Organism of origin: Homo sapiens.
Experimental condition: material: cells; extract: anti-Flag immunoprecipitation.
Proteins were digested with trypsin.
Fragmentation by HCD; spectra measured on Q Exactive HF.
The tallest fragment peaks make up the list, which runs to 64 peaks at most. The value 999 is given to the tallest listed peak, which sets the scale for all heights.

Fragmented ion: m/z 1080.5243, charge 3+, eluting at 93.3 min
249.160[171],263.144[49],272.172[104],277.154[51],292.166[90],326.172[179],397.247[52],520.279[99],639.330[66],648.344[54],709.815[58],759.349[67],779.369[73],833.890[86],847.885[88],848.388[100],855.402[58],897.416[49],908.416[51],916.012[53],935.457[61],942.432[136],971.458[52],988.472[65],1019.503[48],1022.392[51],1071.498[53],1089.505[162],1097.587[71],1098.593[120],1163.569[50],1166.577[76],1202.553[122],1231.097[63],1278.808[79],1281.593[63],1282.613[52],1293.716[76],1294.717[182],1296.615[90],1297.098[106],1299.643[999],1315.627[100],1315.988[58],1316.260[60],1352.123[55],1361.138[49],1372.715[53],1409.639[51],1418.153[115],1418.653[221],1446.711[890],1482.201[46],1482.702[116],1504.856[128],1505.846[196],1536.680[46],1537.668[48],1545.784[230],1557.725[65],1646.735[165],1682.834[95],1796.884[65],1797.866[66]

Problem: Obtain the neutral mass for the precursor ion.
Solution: First m/z − 1.00728, then × 3: 3238.551 Da.

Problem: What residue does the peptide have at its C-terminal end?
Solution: R = arginine.

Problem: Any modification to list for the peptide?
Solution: None.

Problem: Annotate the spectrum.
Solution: 639.33 is y5 | 855.40 is y7 | 942.43 is y8 | 1089.51 is y9 | 1299.64 is y11 | 1446.71 is y12 | 1545.78 is y13 | 1682.83 is y14 | 1796.88 is y15 | 1019.50 is y17(2+) | 1166.58 is y19(2+) | 1231.10 is y20(2+) | 1296.62 is y21(2+) | 1418.15 is y23(2+) | 1482.20 is y24(2+) | 988.47 is y24(3+) | 277.15 is b2 | 520.28 is b4 | 648.34 is b5 | 779.37 is b6 | 908.42 is b7 | 1071.50 is b8 | 1315.63 is b10 | 1557.73 is b12 | 847.89 is b13(2+) | 897.42 is b14(2+) | 1282.61 is y11-NH3 | 1352.12 is y22-NH3(2+) | 1409.64 is y23-NH3(2+) | 249.16 is a2 | 292.17 is internal YK | 848.39 is b13(2+) 13C | 1418.65 is y23(2+) 13C | 1482.70 is y24(2+) 13C

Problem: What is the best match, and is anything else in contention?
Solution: IYKDQMEYMLQNHVFPLFSSELGYMR (confidence 99%)